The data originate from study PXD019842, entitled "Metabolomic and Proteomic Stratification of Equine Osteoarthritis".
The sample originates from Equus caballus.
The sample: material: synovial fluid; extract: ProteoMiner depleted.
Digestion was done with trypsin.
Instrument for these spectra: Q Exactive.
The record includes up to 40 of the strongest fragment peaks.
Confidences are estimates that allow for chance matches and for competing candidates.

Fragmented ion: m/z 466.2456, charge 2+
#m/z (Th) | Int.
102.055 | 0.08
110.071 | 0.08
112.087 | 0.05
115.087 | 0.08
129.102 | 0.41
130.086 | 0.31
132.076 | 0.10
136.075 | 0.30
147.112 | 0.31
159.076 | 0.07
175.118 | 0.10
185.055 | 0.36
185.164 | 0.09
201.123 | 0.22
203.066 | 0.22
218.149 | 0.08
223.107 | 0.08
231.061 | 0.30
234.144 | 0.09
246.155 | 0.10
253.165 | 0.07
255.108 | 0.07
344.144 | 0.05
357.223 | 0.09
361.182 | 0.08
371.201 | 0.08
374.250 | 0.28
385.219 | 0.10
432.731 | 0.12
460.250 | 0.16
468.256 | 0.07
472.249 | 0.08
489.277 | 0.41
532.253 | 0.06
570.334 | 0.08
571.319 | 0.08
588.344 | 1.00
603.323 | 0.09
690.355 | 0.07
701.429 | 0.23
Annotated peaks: y1 +K = 147.11, y2 +A = 218.15, y3 +R = 374.25, y4 +D = 489.28, y5 +V = 588.34, y6 +I = 701.43, b2 +DD = 231.06, b3 +I = 344.14, y1-H2O = 129.10, y1-NH3 = 130.09, y2-NH3 = 201.12, y3-NH3 = 357.22, y4-NH3 = 472.25, y5-H2O = 570.33, y5-NH3 = 571.32, a2 = 203.07, internal-VDR = 371.20, Imm-R-NH3 = 112.09
Best candidate: DDIVDRAK (99%)
PTMs: none | Elemental formula: C38H66N12O15 | Precursor mass error: -0.4 ppm | Backbone bonds with an ion: 6 of 7 | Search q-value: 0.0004 | Neutral mass: 930.477 Da